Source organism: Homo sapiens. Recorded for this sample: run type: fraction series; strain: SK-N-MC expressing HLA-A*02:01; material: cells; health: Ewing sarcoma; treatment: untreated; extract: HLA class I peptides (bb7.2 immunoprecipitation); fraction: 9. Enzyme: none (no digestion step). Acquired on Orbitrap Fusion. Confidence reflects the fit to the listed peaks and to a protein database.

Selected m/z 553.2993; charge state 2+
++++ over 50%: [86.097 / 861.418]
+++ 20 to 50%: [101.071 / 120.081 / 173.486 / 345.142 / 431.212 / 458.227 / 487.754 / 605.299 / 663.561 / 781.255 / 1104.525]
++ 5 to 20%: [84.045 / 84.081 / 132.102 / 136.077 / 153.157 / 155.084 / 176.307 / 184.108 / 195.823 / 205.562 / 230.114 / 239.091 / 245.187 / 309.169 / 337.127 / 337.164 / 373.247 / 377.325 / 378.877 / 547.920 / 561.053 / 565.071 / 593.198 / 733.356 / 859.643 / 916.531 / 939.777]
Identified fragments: 84.045 = imm Q-17; 86.097 = imm L/I; 101.071 = imm Q; 120.081 = imm F; 132.102 = y1; 230.114 = b2; 245.187 = y2; 345.142 = b3; 373.247 = y3; 458.227 = b4; 605.299 = b5; 733.356 = b6; 861.418 = b7
Suggested sequence: TQDIFQQLL, confident, 99%
PTMs: none | Elemental formula: C50H80N12O16 | Explained intensity: 49% | Backbone bonds with an ion: 7 of 8 | Taxon: Homo sapiens | Residues whose order the peaks leave open: T1-Q2